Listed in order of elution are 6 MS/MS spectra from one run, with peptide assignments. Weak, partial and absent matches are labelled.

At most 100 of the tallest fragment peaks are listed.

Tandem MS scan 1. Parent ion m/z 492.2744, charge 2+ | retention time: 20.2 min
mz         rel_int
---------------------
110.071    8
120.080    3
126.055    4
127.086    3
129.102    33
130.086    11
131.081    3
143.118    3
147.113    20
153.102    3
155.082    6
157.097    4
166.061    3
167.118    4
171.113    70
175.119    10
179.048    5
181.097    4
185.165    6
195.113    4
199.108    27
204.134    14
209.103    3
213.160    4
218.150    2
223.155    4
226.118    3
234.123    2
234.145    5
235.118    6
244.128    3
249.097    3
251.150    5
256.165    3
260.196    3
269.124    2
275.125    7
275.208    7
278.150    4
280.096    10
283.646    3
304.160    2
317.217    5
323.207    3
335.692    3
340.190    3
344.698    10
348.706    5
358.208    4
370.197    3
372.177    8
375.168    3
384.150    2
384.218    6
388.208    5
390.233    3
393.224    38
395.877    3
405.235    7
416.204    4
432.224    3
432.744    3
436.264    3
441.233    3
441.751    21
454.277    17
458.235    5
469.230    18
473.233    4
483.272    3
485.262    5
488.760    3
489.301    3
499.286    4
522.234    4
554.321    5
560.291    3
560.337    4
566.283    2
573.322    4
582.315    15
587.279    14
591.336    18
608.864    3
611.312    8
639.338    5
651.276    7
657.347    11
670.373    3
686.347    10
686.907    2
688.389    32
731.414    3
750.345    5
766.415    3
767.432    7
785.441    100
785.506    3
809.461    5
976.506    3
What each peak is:
y(1) +K 147.11
y(2) +G 204.13
y(3) +I 317.22
y(4) +H 454.28
y(5) +H 591.34
y(6) +P 688.39
y(6)^2 344.70
y(7) +P 785.44
y(7)^2 393.22
y(8)^2 +P 441.75
b(2) +TP 199.11
y(1)-H2O 129.10
y(1)-NH3 130.09
y(4)-H2O 436.26
b(2)-H2O 181.10
b(3)-H2O 278.15
a(2) 171.11
precursor-H2O^2 483.27
internal-PP-CO 167.12
internal-PP 195.11
internal-HI-CO 223.16
internal-PH 235.12
internal-HI 251.15
internal-HH 275.13
internal-PHH 372.18
internal-HHI 388.21
internal-PPHH 469.23
internal-PHHI 485.26
internal-PPPHH 566.28
internal-PPHHI 582.32
internal-PPHHIG 639.34
immonium H 110.07
Suggested sequence: TPPPHHIGK, 0.99
Error: -0.6 ppm; Protein match: NADH dehydrogenase [ubiquinone] iron-sulfur protein 5 (NDUFS5, O43920)

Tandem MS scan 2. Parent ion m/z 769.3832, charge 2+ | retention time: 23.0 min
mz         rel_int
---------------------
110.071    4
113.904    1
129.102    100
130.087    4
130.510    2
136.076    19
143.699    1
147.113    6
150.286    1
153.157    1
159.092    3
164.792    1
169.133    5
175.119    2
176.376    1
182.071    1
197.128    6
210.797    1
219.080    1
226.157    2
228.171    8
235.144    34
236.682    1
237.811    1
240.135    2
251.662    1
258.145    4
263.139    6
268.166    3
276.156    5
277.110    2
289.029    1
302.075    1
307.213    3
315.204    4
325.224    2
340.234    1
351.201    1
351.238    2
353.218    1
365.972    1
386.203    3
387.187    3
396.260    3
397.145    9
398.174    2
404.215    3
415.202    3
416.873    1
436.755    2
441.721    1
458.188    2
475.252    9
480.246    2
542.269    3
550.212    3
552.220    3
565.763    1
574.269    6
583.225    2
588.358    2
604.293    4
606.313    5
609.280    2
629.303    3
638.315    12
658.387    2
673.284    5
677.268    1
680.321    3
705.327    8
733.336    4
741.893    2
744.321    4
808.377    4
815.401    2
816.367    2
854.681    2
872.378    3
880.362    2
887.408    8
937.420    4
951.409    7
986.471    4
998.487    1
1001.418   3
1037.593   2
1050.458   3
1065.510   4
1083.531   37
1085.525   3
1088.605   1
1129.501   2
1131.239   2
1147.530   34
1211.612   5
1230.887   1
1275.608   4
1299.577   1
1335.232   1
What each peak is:
y(1) +K 147.11
y(2) +E 276.16
y(3) +Q 404.22
y(4) +A 475.25
y(5) +E 604.29
y(6) +E 733.34
y(7) +M(+15.99) 880.36
y(8) +A 951.41
y(10) +PV 1147.53
y(10)^2 574.27
y(11)^2 +K 638.32
b(2) +YV 263.14
b(6) 658.39
y(1)-H2O 129.10
y(1)-NH3 130.09
y(2)-H2O 258.15
y(3)-H2O 386.20
y(3)-NH3 387.19
y(8)-CH4SO 887.41
y(10)-CH4SO 1083.53
y(10)-CH4SO^2 542.27
y(11)-CH4SO^2 606.31
a(2) 235.14
internal-PVA 268.17
internal-VKP 325.22
internal-KPVA 396.26
internal-PVAM(+15.99) 415.20
internal-EEAQ 458.19
internal-PVAM(+15.99)EE 673.28
immonium Y 136.08
Suggested sequence: YVKPVAM(+15.99)EEAQEK, 0.99
Error: +1.6 ppm; Protein match: S-arrestin (SAG, P10523)

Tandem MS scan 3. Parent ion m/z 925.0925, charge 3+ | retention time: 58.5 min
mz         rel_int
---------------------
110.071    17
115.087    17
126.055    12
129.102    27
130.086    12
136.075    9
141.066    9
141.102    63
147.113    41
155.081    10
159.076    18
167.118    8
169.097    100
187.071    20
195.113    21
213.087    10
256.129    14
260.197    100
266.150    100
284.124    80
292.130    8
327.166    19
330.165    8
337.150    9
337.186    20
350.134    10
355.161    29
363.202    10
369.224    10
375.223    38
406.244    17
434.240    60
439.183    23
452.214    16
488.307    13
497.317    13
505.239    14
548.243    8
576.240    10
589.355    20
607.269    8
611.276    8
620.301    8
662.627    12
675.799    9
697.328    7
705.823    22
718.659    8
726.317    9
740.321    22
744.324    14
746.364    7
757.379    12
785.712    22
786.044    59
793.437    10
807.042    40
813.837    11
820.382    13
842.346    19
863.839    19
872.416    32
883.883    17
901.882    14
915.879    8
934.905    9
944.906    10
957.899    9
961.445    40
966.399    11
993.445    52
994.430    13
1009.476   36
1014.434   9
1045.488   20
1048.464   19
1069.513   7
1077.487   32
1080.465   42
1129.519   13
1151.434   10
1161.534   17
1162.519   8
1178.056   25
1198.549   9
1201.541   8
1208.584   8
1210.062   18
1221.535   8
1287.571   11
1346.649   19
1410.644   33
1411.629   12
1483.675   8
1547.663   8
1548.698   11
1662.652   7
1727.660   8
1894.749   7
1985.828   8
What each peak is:
y(1) +K 147.11
y(2) +I 260.20
y(3) +D 375.22
y(4) +I 488.31
y(5) +T 589.36
y(9) 1069.51
y(12) +PDE 1410.64
y(12)^2 705.82
y(17)^2 993.45
y(19)^2 +PA 1077.49
y(21)^2 +PA 1161.53
y(22)^2 +P 1210.06
b(2) +GE 187.07
b(3) +P 284.12
b(4) +A 355.16
b(5) +P 452.21
b(7) +PA 620.30
y(1)-H2O 129.10
y(1)-NH3 130.09
y(12)-CH4SO 1346.65
y(17)-CH4SO^2 961.45
y(19)-CH4SO^2 1045.49
y(22)-CH4SO^2 1178.06
y(22)-NH3^2 1201.54
b(4)-H2O 337.15
a(2) 159.08
a(3) 256.13
a(4) 327.17
internal-PAP 266.15
internal-TID 330.17
internal-APPA 337.19
internal-PAPP 363.20
internal-PAPPA 434.24
internal-PPED 439.18
internal-PPEDH 576.24
internal-PAPPED 607.27
immonium H 110.07
Suggested sequence: GEPAPPAPAPPEDHPDEEM(+15.99)GFTIDIK, 0.99
Error: -1.2 ppm; Protein match: Paraspeckle component 1 (PSPC1, Q8WXF1)

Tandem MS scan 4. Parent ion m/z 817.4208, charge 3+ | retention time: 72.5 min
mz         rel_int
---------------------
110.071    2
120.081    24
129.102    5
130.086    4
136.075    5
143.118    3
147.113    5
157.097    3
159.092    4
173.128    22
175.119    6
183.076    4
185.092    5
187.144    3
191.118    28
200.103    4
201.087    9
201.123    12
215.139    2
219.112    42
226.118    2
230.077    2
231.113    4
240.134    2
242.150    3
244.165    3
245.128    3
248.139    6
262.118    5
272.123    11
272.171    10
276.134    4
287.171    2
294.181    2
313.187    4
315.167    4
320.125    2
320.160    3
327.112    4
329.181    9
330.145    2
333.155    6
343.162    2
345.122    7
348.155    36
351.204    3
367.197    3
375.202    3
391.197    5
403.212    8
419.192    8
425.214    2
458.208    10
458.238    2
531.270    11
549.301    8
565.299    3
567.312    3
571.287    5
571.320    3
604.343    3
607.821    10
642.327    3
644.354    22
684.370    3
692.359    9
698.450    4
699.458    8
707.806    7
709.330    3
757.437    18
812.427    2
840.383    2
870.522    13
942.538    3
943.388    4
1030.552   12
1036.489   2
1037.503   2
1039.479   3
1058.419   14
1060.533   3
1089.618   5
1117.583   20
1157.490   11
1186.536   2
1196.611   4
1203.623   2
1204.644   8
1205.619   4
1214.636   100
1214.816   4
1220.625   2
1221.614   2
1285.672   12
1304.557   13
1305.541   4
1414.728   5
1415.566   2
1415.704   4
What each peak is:
y(1) +R 175.12
y(2) +P 272.17
y(3) +M 403.21
y(4) +Q 531.27
y(5) +I 644.35
y(6) +I 757.44
y(7) +L 870.52
y(8) +C(+57.02) 1030.55
y(9) +S 1117.58
y(10) +P 1214.64
y(10)^2 607.82
y(11) +A 1285.67
y(12) +E 1414.73
b(3) +FIN 375.20
internal-AEA 272.12
internal-INS 315.17
internal-PSC(+57.02)-H2O 327.11
internal-FAE-H2O 330.15
internal-PSC(+57.02) 345.12
internal-FAE 348.16
internal-FAEA 419.19
internal-PSC(+57.02)L 458.21
internal-PSC(+57.02)LI 571.29
internal-PSC(+57.02)LII 684.37
immonium F 120.08
Suggested sequence: FINSN(+0.98)LKFAEAPSC(+57.02)LIIQMPR, 0.85; alternatively FIN(+0.98)SNLKFAEAPSC(+57.02)LIIQMPR, 0.10
Error: -3.8 ppm; Protein match: Ubiquitin carboxyl-terminal hydrolase CYLD (CYLD, Q9NQC7)

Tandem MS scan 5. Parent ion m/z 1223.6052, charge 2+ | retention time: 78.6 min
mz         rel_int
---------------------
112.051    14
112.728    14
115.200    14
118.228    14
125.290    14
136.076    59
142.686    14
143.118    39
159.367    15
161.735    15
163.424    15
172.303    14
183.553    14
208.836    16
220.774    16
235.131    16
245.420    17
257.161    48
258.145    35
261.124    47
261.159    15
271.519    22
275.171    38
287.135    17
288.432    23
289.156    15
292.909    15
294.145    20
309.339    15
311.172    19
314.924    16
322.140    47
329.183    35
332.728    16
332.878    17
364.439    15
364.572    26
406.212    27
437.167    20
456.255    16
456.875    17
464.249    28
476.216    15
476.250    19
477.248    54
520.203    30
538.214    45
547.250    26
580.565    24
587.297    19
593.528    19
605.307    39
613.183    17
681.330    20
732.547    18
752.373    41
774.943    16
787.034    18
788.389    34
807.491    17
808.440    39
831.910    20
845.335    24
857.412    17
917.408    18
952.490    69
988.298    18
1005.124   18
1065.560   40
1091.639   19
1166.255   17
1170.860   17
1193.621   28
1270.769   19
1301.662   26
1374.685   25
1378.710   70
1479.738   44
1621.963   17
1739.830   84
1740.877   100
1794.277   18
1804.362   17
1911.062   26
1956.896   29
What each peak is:
y(2) +QK 275.17
y(3) +M 406.21
y(4) +A 477.25
y(5) +Q 605.31
y(6) +F 752.37
y(8) +SL 952.49
y(9) +I 1065.56
y(10) +Q 1193.62
y(12) +GQ 1378.71
y(2)-H2O 257.16
y(2)-NH3 258.15
internal-TGQ 287.14
internal-QIS-H2O 311.17
internal-TGY 322.14
internal-QIS 329.18
internal-SLFQ 476.25
internal-PYTGQ 547.25
immonium Y 136.08
Suggested sequence: (+43.01)-VTGYKDPYTGQQISLFQAMQK, 0.85; alternatively VTGYK(+43.01)DPYTGQQISLFQAMQK, 0.15
Error: -1.6 ppm; Protein match: Plectin (PLEC, Q15149)

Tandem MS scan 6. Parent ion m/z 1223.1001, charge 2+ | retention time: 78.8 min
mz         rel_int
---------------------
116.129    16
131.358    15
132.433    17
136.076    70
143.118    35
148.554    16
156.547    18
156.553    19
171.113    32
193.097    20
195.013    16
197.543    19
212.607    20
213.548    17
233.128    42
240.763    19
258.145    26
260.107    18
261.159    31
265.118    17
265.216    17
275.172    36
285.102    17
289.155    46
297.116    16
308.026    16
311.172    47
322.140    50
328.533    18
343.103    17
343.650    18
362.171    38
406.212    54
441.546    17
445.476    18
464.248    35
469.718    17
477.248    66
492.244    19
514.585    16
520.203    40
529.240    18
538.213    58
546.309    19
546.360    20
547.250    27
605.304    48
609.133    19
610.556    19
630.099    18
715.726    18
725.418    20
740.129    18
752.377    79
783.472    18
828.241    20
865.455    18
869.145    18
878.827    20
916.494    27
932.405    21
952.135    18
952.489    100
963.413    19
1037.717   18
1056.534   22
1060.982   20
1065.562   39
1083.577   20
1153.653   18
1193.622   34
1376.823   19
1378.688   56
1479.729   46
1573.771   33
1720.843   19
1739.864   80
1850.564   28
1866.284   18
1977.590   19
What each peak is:
y(2) +QK 275.17
y(3) +M 406.21
y(4) +A 477.25
y(5) +Q 605.30
y(6) +F 752.38
y(7) +L 865.46
y(8) +S 952.49
y(9) +I 1065.56
y(10) +Q 1193.62
y(12) +GQ 1378.69
y(13) +T 1479.73
y(15) +PY 1739.86
y(2)-NH3 258.15
internal-TGY 322.14
internal-PYT 362.17
internal-PYTGQ 547.25
immonium Y 136.08
Suggested sequence: (+42.01)-VTGYKDPYTGQQISLFQAMQK, 0.70; alternatively VTGYK(+42.01)DPYTGQQISLFQAMQK, 0.15
Protein match: Plectin (PLEC, Q15149)

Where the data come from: Sample from Homo sapiens. Experimental condition: clinical group: histologically normal; time: adult; material: retina; extract: basic reversed-phase peptide fractionation; method: basic reversed-phase fractionation, LTQ Orbitrap Elite; fraction: 24. Precursor fragmentation: HCD.